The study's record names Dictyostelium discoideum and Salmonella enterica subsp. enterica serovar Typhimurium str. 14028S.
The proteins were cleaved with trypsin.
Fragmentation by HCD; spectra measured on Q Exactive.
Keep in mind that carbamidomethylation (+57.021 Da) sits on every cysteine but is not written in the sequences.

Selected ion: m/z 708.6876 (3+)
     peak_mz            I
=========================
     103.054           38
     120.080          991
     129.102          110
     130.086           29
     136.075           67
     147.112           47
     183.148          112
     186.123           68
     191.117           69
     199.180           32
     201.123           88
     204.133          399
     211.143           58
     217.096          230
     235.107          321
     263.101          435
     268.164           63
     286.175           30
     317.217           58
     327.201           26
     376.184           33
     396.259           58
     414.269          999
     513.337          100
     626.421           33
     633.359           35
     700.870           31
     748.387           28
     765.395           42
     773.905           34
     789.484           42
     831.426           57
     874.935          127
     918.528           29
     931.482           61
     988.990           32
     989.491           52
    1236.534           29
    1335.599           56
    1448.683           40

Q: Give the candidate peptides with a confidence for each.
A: {"FDLSDQEQDKEYLVPIGK": 0.99}

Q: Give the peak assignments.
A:
  120.080 Imm-F
  129.102 y1-H2O
  130.086 y1-NH3
  136.075 Imm-Y
  147.112 y1
  183.148 int PI-CO
  186.123 y2-H2O
  201.123 int LS
  204.133 y2
  211.143 int PI
  235.107 a2
  263.101 b2
  268.164 int PIG
  317.217 y3
  376.184 b3
  396.259 y4-H2O
  414.269 y4
  513.337 y5
  626.421 y6
  700.870 y12-H2O 2+
  765.395 y13-NH3 2+
  773.905 y13 2+
  789.484 y7
  831.426 y14 2+
  874.935 y15 2+
  918.528 y8
  931.482 y16 2+
  988.990 y17 2+
  989.491 y17 2+ 13C

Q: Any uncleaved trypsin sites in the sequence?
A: Uncut after K10; total 1.

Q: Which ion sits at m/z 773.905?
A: m/z 773.905: y13 2+, the last 13 residues (QEQDKEYLVPIGK), charge 2+.

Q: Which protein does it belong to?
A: Pyruvate dehydrogenase E1 component subunit beta, mitochondrial (pdhB, Q86HX0, Dictyostelium discoideum), residues 206 to 223.

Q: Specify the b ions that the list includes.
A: b2 and b3.